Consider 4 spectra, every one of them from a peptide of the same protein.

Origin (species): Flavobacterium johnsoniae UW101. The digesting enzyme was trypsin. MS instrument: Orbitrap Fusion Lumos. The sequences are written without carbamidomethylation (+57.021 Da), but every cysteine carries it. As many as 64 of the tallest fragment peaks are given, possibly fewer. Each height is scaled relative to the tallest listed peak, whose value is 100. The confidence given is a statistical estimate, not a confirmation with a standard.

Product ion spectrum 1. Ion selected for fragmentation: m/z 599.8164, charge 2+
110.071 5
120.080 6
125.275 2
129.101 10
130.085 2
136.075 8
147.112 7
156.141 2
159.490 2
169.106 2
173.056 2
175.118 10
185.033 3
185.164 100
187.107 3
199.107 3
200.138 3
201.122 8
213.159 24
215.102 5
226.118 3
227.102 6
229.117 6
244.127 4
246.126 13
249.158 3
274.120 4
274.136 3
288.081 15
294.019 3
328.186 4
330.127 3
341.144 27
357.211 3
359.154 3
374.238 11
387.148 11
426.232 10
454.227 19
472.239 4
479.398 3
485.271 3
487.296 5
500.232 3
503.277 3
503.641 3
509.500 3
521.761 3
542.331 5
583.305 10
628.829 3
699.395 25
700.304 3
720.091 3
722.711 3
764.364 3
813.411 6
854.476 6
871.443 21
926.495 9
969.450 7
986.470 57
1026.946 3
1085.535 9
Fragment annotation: y1 +K 147.112; y3 +NL 374.238; y4 +E 503.277; y6 +VP 699.395; y8 +GD 871.443; y9 +D 986.470; y10 +V 1085.535; b2 +IV 213.159; b3 +D 328.186; b5 +GD 500.232; y1-H2O 129.101; y1-NH3 130.085; y3-NH3 357.211; y4-H2O 485.271; y5-NH3 583.305; y9-NH3 969.450; a2 185.164; a5 472.239; internal-DG 173.056; internal-VD-CO 187.107; internal-PE-CO 199.107; internal-VD 215.102; internal-PE 227.102; internal-DGD 288.081; internal-PEN 341.144; internal-VDGD 387.148; internal-PENL 454.227
Proposed peptide: IVDGDVPENLK - high, 99%

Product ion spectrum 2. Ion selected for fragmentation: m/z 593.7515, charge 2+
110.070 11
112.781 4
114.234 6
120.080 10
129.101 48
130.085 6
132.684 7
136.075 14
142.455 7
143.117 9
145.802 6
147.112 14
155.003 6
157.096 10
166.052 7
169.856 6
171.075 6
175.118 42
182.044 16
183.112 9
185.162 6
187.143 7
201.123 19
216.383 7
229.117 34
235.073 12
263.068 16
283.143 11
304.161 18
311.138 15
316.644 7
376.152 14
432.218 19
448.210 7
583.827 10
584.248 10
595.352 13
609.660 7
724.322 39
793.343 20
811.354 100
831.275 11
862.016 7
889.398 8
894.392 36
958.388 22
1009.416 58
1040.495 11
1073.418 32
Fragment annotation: y1 +R 175.118; y2 +E 304.161; y3 +Q 432.218; y5 +EY 724.322; y6 +S 811.354; y7 +M[+15.9949] 958.388; y8 +D 1073.418; b2 +ID 229.117; b3 +M[+15.9949] 376.152; y6-H2O 793.343; y7-CH4SO 894.392; y8-CH4SO 1009.416; a2 201.123; internal-M[+15.9949]S 235.073; internal-DM[+15.9949] 263.068; imm(Y) 136.075
Proposed peptide: IDM[+15.9949]SEYQER - high, 99%

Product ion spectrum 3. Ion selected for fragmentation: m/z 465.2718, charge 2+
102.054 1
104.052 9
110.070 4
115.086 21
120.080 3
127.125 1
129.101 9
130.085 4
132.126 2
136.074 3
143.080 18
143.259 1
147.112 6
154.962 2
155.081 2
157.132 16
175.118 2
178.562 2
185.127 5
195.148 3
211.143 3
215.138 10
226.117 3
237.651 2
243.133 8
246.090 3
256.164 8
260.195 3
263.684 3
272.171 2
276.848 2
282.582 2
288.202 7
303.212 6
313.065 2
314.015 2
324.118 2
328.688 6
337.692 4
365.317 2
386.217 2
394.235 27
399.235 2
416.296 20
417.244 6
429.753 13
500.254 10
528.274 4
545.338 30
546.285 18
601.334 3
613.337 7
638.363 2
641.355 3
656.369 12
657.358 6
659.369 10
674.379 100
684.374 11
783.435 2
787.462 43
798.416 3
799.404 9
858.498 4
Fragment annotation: y1 +K 147.112; y2 +R 303.212; y3 +L 416.296; y4 +E 545.338; y5 +E 674.379; y5^2+ 337.692; y6 +I 787.462; y6^2+ 394.235; y7 +A 858.498; y7^2+ 429.753; b2 +AA 143.080; b3 +I 256.164; b7 783.435; y1-H2O 129.101; y1-NH3 130.085; y5-H2O 656.369; y5-NH3 657.358; y5-H2O^2+ 328.688; a2 115.086; internal-AI-CO 157.132; internal-AI 185.127; internal-IE-CO 215.138; internal-IE 243.133; internal-ELR 399.235; internal-EELR 528.274; imm(E) 102.054
Proposed peptide: AAIEELRK - high, 99%
Probable second peptide in the scan: MNAINNPR [z=2] - y1 175.118; b2 246.090; y2 272.171; y4 500.254; y5 613.337; y6 684.374; y7 798.416

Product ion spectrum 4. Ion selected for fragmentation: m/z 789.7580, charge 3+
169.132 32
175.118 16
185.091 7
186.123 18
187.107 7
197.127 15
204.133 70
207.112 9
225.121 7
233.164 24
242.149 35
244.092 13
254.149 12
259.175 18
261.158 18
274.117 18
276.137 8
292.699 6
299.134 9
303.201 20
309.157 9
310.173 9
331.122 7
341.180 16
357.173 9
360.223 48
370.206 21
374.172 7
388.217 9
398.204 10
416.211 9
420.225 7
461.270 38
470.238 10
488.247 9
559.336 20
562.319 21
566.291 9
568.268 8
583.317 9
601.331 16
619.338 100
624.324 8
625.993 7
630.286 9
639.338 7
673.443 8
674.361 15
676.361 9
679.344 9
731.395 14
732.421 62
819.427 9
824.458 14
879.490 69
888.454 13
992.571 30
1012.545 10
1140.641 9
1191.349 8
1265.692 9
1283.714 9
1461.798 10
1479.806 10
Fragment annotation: y2 +GK 204.133; y3 +V 303.201; y4 +G 360.223; y5 +T 461.270; y6 +T 562.319; y7 +G 619.338; y7^2+ 310.173; y8 +L 732.421; y9 +F 879.490; y10 +L 992.571; y15 1479.806; b3 +AGL 242.149; b4 +Q 370.206; b8 888.454; y2-H2O 186.123; y2-NH3 187.107; y7-H2O 601.331; y13-H2O 1265.692; y15-H2O 1461.798; b6-CH4SO 568.268; b8-CH4SO 824.458; b13-H2O^2+ 679.344; internal-PV-CO 169.132; internal-PV 197.127; internal-FL-CO 233.164; internal-QD 244.092; internal-PVG 254.149; internal-FL 261.158; internal-M[+15.9949]K 276.137; internal-PVGS 341.180; internal-LQD 357.173; internal-PVGSF 488.247
Proposed peptide: AGLQDM[+15.9949]KKPVGSFLFLGTTGVGK - high, 99%

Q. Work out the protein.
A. Chaperone protein ClpB (clpB, A5FED1).

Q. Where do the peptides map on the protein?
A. AAIEELRK (136-143), IVDGDVPENLK (221-231), AGLQDMKKPVGSFLFLGTTGVGK (587-609), IDMSEYQER (630-638).

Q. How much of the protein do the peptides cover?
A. In residues: 51 of 867, or 6%.